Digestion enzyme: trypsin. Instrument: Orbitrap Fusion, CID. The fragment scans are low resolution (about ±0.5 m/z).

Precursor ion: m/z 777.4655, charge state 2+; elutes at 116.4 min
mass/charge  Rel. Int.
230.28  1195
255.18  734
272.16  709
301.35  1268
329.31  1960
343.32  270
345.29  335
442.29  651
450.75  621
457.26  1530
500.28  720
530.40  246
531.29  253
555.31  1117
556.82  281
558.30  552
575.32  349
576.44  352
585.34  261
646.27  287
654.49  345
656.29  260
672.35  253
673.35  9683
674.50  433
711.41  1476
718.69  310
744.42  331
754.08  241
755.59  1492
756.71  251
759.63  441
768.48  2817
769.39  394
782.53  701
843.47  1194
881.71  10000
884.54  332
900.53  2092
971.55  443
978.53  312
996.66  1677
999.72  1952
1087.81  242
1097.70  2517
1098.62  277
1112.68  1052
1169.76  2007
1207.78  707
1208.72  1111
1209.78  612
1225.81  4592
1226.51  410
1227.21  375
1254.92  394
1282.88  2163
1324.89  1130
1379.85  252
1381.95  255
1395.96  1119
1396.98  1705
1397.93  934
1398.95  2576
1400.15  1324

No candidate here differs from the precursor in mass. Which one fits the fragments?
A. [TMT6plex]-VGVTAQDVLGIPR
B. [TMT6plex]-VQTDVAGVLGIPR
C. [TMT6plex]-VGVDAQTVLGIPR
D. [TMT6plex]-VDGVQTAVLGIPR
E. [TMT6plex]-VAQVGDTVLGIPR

B
b and y ion matches: 13 for A, 21 for B, 13 for C, 12 for D and 13 for E.

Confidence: 99%
Peak labels: {"272.16": "y2", "442.29": "y4", "555.31": "y5", "654.49": "y6", "711.41": "y7", "782.53": "y8", "881.71": "y9", "996.66": "y10", "1097.70": "y11", "1225.81": "y12", "329.31": "b1", "457.26": "b2", "558.30": "b3", "673.35": "b4", "843.47": "b6", "900.53": "b7", "999.72": "b8", "1112.68": "b9", "1169.76": "b10", "1282.88": "b11", "1379.85": "b12", "255.18": "y2-NH3", "978.53": "y10-H2O", "1207.78": "y12-H2O", "1208.72": "y12-NH3", "656.29": "b4-NH3", "755.59": "b5-NH3", "301.35": "a1", "530.40": "a3", "744.42": "a5", "971.55": "a8", "1254.92": "a11", "768.48": "parent-H2O^2+", "674.50": "b4 M+1", "756.71": "b5-NH3 M+1", "1098.62": "y11 M+1", "1209.78": "y12-NH3 M+1"}